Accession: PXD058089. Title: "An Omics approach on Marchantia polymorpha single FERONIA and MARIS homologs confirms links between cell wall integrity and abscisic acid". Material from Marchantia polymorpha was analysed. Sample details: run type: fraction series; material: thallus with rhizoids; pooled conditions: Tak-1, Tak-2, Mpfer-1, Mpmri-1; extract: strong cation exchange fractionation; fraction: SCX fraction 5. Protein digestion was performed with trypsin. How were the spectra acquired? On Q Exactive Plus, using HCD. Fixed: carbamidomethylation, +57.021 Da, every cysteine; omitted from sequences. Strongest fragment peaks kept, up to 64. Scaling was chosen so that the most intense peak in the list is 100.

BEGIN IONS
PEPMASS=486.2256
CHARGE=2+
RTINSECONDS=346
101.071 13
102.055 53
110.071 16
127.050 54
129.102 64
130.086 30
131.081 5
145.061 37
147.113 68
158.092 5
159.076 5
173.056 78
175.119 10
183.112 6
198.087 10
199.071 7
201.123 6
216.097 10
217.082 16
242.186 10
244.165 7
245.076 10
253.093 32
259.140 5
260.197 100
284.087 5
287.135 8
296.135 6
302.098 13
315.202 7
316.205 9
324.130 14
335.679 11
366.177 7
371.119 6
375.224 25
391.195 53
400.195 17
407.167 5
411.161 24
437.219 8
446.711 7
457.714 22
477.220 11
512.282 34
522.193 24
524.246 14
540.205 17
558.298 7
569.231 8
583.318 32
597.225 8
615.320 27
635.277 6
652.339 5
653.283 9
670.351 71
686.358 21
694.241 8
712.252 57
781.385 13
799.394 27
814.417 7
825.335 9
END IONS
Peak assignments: 147.113 is y1 +K, 260.197 is y2 +L, 375.224 is y3 +D, 512.282 is y4 +H, 583.318 is y5 +A, 670.351 is y6 +S, 335.679 is y6(2+), 799.394 is y7 +E, 457.714 is y8(2+) +D, 173.056 is b2 +GD, 302.098 is b3 +E, 597.225 is b6 +SAH, 712.252 is b7 +D, 825.335 is b8 +L, 129.102 is y1-H2O, 130.086 is y1-NH3, 242.186 is y2-H2O, 652.339 is y6-H2O, 781.385 is y7-H2O, 391.195 is y7-H2O(2+), 284.087 is b3-H2O, 371.119 is b4-H2O, 694.241 is b7-H2O, 145.061 is a2, 569.231 is a6, 477.220 is p-H2O(2+), 199.071 is int. ES-H2O, 217.082 is int. ES, 245.076 is int. DE, 253.093 is int. HD, 296.135 is int. SAH, 324.130 is int. AHD, 366.177 is int. HDL, 411.161 is int. SAHD, 102.055 is imm(E), 110.071 is imm(H)
Assignment: GDESAHDLK
Confidence in the match: confident
Close rivals: none found
Modified residues: none
Mass error: +1.1 ppm
Explained intensity: 75%
Bonds covered: 8 of 8
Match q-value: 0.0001
From protein: SET domain-containing protein (AXG93_1487s1290, A0A176WPW3)
Position in protein: 98-106
Observed mass: 970.437 Da
Probable co-eluting peptide: ASGAAGGTPQR (2+, m/z 486.75): 159.076 is b2, 175.119 is y1, 216.097 is b3, 287.135 is b4, 558.298 is y5, 615.320 is y6, 686.358 is y7, 814.417 is y9